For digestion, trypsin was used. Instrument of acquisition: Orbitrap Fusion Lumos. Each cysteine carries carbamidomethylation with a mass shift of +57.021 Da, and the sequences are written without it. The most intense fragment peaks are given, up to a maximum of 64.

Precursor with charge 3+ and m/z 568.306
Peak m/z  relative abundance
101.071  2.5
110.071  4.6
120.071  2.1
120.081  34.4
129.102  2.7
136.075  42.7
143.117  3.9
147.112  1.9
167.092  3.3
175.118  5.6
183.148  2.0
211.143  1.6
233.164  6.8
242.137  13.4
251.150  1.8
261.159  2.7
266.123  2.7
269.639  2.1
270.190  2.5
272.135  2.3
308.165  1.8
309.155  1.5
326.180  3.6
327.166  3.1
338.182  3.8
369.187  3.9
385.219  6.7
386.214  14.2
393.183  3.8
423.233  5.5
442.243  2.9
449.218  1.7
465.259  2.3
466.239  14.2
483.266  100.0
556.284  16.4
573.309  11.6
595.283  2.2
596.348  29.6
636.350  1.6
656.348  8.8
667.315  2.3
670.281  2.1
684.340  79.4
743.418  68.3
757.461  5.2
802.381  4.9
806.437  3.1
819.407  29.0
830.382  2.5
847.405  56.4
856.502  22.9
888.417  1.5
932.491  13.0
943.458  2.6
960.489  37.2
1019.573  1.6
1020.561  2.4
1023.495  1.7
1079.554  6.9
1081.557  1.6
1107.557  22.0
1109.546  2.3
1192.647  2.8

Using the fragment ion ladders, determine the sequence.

Charge 3+ and m/z 568.306 put the neutral mass of the precursor at 1701.896 Da.

y ions: C-terminus first, starting mass water plus a proton (19.018):
y1 175.118: +156.100 = R
y3 386.214: +211.096 = tentatively N + P, order unknown
y4 483.266: +97.052 = P
y5 596.348: +113.082 = L/I
y6 743.418: +147.070 = F
y7 856.502: +113.084 = L/I
y8 1019.573: +163.071 = Y
The gap from the last y ion to the whole peptide (MH+) is 683.33, which corresponds to unidentified residues

b-ion ladder, read starting at the N-terminus, from a single proton (1.007):
b2 270.190: +269.183 = tentatively L/I + R, order unknown
b3 385.219: +115.029 = D
b4 442.243: +57.024 = G
b5 556.284: +114.041 = N
b6 684.340: +128.056 = Q
b7 847.405: +163.065 = Y
b8 960.489: +113.084 = L/I
b9 1107.557: +147.068 = F

Together the steps give [269.183 Da]DGNQYLFLP[211.096 Da]R, with each open stretch written as its mass. Leu and Ile weigh the same, so both are written L.

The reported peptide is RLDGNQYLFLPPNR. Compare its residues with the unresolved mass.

269.183: RL, 269.185 by calculation
211.096: PN, 211.096 by calculation
The whole peptide comes to 1701.895 Da, against 1701.896 measured.

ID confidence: almost certain, 99%
Marked peaks: 101.071: Q immonium, 120.081: F immonium, 136.075: Y immonium, 175.118: y1, 183.148: internal LP-CO, 211.143: internal LP, 233.164: internal LF-CO, 242.137: y4++, 261.159: internal LF, 269.639: b5-H2O++, 270.190: b2, 272.135: y2-NH3, 309.155: internal PPN, 369.187: y3-NH3, 385.219: b3, 386.214: y3, 442.243: b4, 465.259: y4-H2O, 466.239: y4-NH3, 483.266: y4, 556.284: b5, 596.348: y5, 656.348: a6, 667.315: b6-NH3, 684.340: b6, 743.418: y6, 819.407: a7, 830.382: b7-NH3, 847.405: b7, 856.502: y7, 932.491: a8, 943.458: b8-NH3, 960.489: b8, 1019.573: y8, 1079.554: a9, 1107.557: b9